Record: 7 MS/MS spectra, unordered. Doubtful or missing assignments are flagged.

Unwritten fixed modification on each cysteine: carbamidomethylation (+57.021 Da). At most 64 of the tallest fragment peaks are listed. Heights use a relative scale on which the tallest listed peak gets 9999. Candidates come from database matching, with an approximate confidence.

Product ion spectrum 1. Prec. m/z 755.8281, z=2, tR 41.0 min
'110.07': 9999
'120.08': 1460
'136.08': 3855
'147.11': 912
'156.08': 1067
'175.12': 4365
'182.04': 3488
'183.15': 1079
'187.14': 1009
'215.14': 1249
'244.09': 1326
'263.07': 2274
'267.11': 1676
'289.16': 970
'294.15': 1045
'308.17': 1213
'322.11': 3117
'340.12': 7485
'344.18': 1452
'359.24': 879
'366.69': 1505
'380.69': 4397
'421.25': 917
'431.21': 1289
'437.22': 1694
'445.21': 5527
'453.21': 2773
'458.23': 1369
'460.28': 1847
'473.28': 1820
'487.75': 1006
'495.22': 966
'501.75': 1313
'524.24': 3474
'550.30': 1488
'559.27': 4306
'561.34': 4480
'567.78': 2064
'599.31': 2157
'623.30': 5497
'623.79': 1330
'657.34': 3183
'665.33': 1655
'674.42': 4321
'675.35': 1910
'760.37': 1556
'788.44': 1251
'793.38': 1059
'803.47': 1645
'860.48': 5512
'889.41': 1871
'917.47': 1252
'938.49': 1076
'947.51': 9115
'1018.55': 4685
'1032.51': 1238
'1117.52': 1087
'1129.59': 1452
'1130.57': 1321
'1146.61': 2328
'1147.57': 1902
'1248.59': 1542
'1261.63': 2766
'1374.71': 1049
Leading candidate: DM[+15.9949]TDDEIW[+15.9949]ALNR
Confidence in the match: low
Peak assignments: 175.12 y1, 289.16 y2, 473.28 y4, 675.35 y5, 788.44 y6, 917.47 y7, 1032.51 y8, 1248.59 y10, 263.07 b2

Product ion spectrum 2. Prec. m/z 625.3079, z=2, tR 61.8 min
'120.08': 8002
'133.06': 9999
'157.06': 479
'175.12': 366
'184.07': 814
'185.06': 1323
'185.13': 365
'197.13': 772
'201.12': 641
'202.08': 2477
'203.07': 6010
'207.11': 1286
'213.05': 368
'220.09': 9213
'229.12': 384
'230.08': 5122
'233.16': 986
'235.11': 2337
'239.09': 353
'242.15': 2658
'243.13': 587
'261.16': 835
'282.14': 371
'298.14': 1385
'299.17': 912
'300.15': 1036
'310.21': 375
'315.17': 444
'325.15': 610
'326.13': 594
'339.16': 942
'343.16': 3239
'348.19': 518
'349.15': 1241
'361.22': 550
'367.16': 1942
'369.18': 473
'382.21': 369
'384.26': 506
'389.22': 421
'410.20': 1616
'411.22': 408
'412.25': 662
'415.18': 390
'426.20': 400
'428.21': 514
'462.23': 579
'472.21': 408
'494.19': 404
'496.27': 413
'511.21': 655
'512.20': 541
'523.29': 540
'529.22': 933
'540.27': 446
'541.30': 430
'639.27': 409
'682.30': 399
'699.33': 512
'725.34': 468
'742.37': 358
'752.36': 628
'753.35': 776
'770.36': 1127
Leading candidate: NDIEGLGALFSN
Confidence in the match: high
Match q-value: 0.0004
Peak assignments: 133.06 y1, 220.09 y2, 367.16 y3, 230.08 b2, 343.16 b3, 472.21 b4, 529.22 b5, 699.33 b7, 770.36 b8, 203.07 y2-NH3, 349.15 y3-H2O, 462.23 y4-H2O, 213.05 b2-NH3, 325.15 b3-H2O, 326.13 b3-NH3, 511.21 b5-H2O, 682.30 b7-NH3, 752.36 b8-H2O, 202.08 a2, 315.17 a3, 185.13 AL internal, 201.12 DI-CO internal, 207.11 FS-CO internal, 229.12 DI internal, 233.16 LF-CO internal, 235.11 FS internal, 242.15 LGA internal, 243.13 IE internal, 261.16 LF internal, 282.14 IEG-H2O internal, 299.17 GLGA internal, 300.15 IEG internal, 348.19 LFS internal, 389.22 GALF internal, 415.18 DIEG internal, 120.08 Imm-F

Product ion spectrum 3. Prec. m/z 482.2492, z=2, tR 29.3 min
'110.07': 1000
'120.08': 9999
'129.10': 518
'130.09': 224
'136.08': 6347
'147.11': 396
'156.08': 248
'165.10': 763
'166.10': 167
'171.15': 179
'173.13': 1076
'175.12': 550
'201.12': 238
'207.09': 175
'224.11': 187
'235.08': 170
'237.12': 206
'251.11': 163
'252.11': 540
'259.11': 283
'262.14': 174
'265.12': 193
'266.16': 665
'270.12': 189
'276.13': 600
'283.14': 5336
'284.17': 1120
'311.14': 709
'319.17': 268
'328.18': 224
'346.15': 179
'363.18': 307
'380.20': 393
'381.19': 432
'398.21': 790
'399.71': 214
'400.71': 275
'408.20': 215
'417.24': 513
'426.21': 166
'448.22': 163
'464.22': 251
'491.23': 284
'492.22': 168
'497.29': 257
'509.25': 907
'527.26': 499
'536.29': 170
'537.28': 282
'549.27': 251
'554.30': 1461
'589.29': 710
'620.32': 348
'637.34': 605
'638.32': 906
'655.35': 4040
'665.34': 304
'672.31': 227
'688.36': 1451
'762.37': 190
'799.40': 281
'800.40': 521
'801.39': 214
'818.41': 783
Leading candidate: FQVGDIER
Confidence in the match: very low
Peak assignments: 175.12 y1, 417.24 y3, 589.29 y5, 688.36 y6, 276.13 b2, 799.40 y7-NH3, 399.71 y7-H2O^2, 259.11 b2-NH3, 120.08 Imm-F

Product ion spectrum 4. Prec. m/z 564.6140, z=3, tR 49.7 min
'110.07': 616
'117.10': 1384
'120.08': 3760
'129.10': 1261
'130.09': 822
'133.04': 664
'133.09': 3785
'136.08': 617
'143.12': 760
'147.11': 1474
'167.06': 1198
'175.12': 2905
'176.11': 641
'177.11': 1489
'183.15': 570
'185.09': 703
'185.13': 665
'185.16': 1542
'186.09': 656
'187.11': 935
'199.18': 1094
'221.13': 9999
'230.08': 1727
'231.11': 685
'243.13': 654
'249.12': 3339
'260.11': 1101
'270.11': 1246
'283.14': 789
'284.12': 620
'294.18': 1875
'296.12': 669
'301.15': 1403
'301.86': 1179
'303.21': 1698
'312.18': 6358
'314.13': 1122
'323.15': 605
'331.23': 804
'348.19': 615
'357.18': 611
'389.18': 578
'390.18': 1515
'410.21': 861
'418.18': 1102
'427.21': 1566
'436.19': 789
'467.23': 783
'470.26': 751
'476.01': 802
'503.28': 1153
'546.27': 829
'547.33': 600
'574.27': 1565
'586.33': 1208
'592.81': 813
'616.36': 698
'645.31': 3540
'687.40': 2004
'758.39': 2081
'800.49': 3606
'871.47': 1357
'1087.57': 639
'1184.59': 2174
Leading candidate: TFVCPSELIAFDHR
Confidence in the match: high
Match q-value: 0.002
Peak assignments: 175.12 y1, 312.18 y2, 574.27 y4, 645.31 y5, 323.15 y5^2, 758.39 y6, 871.47 y7, 592.81 y10^2, 249.12 b2, 348.19 b3, 231.11 b2-H2O, 221.13 a2, 185.09 PS internal, 185.13 IA internal, 243.13 EL internal, 260.11 VC internal, 296.12 PSE-H2O internal, 314.13 PSE internal, 427.21 PSEL internal, 110.07 Imm-H, 120.08 Imm-F, 133.04 Imm-C(cam)

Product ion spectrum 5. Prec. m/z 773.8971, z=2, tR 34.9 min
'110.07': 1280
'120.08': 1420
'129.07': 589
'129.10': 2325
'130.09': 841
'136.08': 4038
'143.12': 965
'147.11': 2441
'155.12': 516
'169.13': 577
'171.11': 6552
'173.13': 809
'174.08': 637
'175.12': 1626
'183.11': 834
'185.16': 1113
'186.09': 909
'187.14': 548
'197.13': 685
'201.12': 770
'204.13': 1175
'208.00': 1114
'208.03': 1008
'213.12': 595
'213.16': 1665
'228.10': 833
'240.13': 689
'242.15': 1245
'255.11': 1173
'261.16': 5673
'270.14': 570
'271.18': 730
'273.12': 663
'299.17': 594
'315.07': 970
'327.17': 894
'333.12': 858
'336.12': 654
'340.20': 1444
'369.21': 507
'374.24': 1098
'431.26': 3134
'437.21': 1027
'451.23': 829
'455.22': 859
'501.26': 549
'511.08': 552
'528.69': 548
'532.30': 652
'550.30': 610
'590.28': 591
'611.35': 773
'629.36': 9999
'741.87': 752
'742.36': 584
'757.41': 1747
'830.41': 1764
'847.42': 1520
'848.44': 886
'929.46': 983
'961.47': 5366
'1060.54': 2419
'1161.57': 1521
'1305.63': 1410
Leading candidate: IGAGSTVNW[+31.9898]PTGLGGK
Confidence in the match: fairly high
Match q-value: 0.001
Peak assignments: 147.11 y1, 204.13 y2, 261.16 y3, 374.24 y4, 431.26 y5, 532.30 y6, 629.36 y7, 847.42 y8, 961.47 y9, 1060.54 y10, 1161.57 y11, 1305.63 y13, 171.11 b2, 242.15 b3, 299.17 b4, 129.10 y1-H2O, 130.09 y1-NH3, 611.35 y7-H2O, 830.41 y8-NH3, 143.12 a2, 271.18 a4, 129.07 GA internal, 173.13 TV-CO internal, 183.11 TV-H2O internal, 186.09 GAG internal, 201.12 TV internal, 273.12 GAGS internal, 333.12 NW[+31.9898] internal, 369.21 PTGL internal

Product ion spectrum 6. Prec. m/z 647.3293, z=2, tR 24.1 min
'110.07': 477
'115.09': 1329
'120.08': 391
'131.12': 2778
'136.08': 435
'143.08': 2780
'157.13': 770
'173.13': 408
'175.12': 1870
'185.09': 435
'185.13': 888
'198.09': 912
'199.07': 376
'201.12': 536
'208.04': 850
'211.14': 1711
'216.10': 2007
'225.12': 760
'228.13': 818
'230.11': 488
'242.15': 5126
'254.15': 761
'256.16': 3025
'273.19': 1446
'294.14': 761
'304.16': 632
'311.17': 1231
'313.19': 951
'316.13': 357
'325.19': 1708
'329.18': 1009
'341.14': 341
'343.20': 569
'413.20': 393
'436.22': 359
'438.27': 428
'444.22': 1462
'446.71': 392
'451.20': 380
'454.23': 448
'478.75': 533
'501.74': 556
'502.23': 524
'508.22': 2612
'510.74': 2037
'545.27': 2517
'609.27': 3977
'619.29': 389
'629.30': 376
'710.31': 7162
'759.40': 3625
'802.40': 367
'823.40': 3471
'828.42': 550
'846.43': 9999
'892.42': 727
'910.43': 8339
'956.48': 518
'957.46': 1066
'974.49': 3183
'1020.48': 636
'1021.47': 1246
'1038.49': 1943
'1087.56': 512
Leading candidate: AALQSLTTGM[+15.9949]ER
Confidence in the match: high
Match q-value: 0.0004
Peak assignments: 175.12 y1, 304.16 y2, 451.20 y3, 508.22 y4, 609.27 y5, 710.31 y6, 823.40 y7, 910.43 y8, 1038.49 y9, 143.08 b2, 256.16 b3, 444.22 y4-CH4SO, 545.27 y5-CH4SO, 759.40 y7-CH4SO, 846.43 y8-CH4SO, 892.42 y8-H2O, 446.71 y8-H2O^2, 974.49 y9-CH4SO, 1020.48 y9-H2O, 510.74 y9-H2O^2, 454.23 b5-NH3, 115.09 a2, 157.13 AL-CO internal, 173.13 SL-CO internal, 185.13 AL internal, 198.09 QS-H2O internal, 201.12 SL internal, 216.10 QS internal, 242.15 LQ internal, 311.17 LQS-H2O internal, 313.19 ALQ internal, 329.18 LQS internal

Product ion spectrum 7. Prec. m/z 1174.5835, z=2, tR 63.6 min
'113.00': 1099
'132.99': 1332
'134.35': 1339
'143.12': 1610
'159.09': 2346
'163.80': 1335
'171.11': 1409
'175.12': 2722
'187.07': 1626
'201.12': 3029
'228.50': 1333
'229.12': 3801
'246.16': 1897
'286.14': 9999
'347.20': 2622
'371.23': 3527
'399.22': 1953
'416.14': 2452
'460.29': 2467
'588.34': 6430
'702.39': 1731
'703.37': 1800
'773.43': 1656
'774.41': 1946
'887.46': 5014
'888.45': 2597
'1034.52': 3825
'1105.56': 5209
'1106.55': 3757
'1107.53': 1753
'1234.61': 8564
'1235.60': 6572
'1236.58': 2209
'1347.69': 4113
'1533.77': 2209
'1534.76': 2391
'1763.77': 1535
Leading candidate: DLGIADNDWIEAFNANGALTAR as its M+1 isotope
Confidence in the match: fairly high
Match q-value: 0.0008
Peak assignments: 175.12 y1, 246.16 y2, 347.20 y3, 460.29 y4, 588.34 y6, 702.39 y7, 773.43 y8, 887.46 y9, 1034.52 y10, 1105.56 y11, 1234.61 y12, 1347.69 y13, 1533.77 y14, 229.12 b2, 286.14 b3, 399.22 b4, 1107.53 y21-H2O^2, 201.12 a2, 371.23 a4, 143.12 LG-CO internal, 171.11 LG internal, 187.07 AD internal, 416.14 ADND internal, 159.09 Imm-W, 1534.76 y14 isotope

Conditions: Enzyme used for proteolysis: trypsin. Measured on Q Exactive (HCD).